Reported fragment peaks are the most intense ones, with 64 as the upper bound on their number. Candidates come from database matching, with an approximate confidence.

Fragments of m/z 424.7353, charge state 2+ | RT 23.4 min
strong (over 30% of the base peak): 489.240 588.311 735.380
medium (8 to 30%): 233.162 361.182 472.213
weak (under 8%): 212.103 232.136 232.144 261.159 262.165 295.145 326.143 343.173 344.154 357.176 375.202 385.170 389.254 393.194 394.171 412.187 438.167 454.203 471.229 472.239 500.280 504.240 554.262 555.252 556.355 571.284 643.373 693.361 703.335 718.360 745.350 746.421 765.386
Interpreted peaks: 232.144 y2, 361.182 y3, 489.240 y4, 588.311 y5, 735.380 y6, 261.159 b2, 343.173 y3-H2O, 344.154 y3-NH3, 471.229 y4-H2O, 472.213 y4-NH3, 571.284 y5-NH3, 718.360 y6-NH3, 233.162 a2, 357.176 internal-VQE, 375.202 internal-FVQ
Best match: LFVQEGR
Chance of being right: 0.99
Not ruled out: none in contention
Matched intensity: 84%
Backbone bonds with an ion: 5 of 6
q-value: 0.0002
Protein match: 3-oxoacyl-(Acyl-carrier-protein) synthase III (CCNA_01509, A0A0H3C9K7)
Protein's organism: Caulobacter vibrioides
Measured neutral mass: 847.456 Da
Order taken from the database: G6-R7

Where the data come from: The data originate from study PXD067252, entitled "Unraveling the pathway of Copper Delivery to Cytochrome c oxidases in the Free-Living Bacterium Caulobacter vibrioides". Organism: Caulobacter vibrioides NA1000. Conditions of this sample: strain: NA1000; material: whole cells. Cleavage enzyme: trypsin. The mass spectrometer was timsTOF Pro.